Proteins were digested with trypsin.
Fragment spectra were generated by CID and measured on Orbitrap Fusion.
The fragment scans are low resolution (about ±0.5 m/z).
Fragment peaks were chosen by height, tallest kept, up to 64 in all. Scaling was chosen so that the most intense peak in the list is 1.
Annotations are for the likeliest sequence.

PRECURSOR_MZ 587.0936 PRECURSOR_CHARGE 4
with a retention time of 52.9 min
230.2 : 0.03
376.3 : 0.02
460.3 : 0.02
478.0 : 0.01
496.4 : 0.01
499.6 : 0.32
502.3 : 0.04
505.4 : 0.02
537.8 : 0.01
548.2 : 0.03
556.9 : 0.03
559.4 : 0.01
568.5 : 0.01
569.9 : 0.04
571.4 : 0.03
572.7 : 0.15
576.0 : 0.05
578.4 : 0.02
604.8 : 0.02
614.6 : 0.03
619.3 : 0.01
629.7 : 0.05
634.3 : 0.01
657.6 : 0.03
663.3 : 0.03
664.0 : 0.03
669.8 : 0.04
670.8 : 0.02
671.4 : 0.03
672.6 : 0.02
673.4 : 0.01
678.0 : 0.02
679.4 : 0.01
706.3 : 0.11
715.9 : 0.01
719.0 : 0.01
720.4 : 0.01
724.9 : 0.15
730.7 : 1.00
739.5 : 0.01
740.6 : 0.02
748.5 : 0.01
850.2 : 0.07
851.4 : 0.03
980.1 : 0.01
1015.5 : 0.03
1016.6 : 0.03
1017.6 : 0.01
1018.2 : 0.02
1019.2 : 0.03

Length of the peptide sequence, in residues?
Number of residues: 12.

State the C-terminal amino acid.
Lysine (K)

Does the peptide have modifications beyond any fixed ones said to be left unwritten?
Yes. What should be reported: a TMT 6/10/11-plex tag on the N-terminus, a TMT 6/10/11-plex tag on K7, a TMT 6/10/11-plex tag on K9 and a TMT 6/10/11-plex tag on K12.

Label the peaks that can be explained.
* 499.6 = y6^3
* 569.9 = y5^2
* 556.9 = y8^3
* 376.3 = y1
* 678.0 = b8^2

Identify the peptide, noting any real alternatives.
[TMT6plex]-TEFAGDK[TMT6plex]FK[TMT6plex]EEK[TMT6plex] (99%)

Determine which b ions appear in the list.
b8.

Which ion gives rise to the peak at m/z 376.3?
The annotation at m/z 376.3 is y1, which stands for the last residue (K), charge 1+.

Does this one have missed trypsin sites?
2; cleavage was missed after K7 and K9.